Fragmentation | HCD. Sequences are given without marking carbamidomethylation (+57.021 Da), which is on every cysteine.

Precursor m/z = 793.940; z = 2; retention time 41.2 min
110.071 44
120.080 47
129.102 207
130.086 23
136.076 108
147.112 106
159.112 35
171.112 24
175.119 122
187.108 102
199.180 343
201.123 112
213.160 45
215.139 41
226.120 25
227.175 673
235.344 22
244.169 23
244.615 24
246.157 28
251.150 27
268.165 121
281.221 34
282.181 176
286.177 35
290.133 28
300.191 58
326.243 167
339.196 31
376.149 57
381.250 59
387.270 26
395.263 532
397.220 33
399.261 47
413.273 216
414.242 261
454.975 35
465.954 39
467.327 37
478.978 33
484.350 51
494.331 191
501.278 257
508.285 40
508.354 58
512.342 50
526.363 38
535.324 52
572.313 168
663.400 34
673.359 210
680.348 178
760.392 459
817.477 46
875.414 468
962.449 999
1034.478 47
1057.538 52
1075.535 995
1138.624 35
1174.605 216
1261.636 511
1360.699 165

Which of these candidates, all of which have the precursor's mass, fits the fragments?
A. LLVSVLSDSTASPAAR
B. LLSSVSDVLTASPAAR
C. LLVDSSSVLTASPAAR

Answer: A, LLVSVLSDSTASPAAR.

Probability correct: 0.99
Assignments: int VS-CO at 159.11 | y1 at 175.12 | int VS at 187.11 | a2 at 199.18 | int LS at 201.12 | int LV at 213.16 | b2 at 227.18 | y2 at 246.16 | int VSV-H2O at 268.17 | int LVS-H2O at 282.18 | int VSV at 286.18 | int LVS at 300.19 | b3 at 326.24 | b4-H2O at 395.26 | y4-NH3 at 397.22 | int LVSV at 399.26 | b4 at 413.27 | y4 at 414.24 | a5 at 484.35 | b5-H2O at 494.33 | y5 at 501.28 | b5 at 512.34 | y6 at 572.31 | y7 at 673.36 | y8 at 760.39 | y9 at 875.41 | y10 at 962.45 | y11-H2O at 1057.54 | y11 at 1075.54 | y12 at 1174.61 | y13 at 1261.64 | y14 at 1360.70